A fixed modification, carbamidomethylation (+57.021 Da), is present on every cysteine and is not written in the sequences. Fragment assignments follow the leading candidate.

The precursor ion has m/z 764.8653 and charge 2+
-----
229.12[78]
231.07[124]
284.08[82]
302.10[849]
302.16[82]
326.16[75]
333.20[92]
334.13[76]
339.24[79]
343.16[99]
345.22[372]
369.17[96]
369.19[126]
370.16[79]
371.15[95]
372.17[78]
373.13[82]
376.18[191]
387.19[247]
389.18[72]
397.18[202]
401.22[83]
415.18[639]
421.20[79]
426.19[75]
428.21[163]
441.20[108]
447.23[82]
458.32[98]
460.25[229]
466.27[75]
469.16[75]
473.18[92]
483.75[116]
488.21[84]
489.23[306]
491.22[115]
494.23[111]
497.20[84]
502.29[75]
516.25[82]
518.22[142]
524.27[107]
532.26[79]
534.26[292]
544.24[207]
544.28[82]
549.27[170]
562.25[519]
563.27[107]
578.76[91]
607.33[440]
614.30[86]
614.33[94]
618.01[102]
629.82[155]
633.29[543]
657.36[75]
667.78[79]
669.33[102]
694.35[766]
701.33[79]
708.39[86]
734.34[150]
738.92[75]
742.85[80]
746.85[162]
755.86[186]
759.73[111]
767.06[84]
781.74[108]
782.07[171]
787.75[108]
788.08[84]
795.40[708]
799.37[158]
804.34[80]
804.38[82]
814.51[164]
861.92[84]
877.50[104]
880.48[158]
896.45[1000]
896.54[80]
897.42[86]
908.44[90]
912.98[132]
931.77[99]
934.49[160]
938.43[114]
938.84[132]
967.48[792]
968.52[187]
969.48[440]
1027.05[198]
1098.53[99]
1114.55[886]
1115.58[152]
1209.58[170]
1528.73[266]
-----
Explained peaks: 229.12 (int. DL), 302.10 (b3), 345.22 (y3), 387.19 (a4), 397.18 (b4-H2O), 415.18 (b4), 460.25 (y4), 544.24 (b5-H2O), 549.27 (y10-NH3++), 562.25 (b5), 607.33 (y5), 614.33 (y11++), 633.29 (b6), 694.35 (y6), 734.34 (b7), 755.86 (p-H2O++), 795.40 (y7), 896.45 (y8), 967.48 (y9), 1114.55 (y10), 1528.73 (p)
Best hit: ADDLFATTSFDLGR, probability 99%
Mods: none | Chemical formula: C67H101N17O24 | Theoretical neutral mass: 1527.7205 Da | Error: -2.9 ppm | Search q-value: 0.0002 | Protein's organism: Caulobacter vibrioides | Precursor neutral mass: 1527.716 Da | Peptide ends: one end was not made by the enzyme | Order not fixed by the main ion series: A1-D3, L12-R14

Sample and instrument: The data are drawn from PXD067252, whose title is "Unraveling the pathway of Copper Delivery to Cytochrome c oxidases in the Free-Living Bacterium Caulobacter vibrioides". Sample origin: Caulobacter vibrioides NA1000. Experimental condition: strain: NA1000; material: whole cells. For digestion, trypsin was used. The spectra were recorded on timsTOF Pro.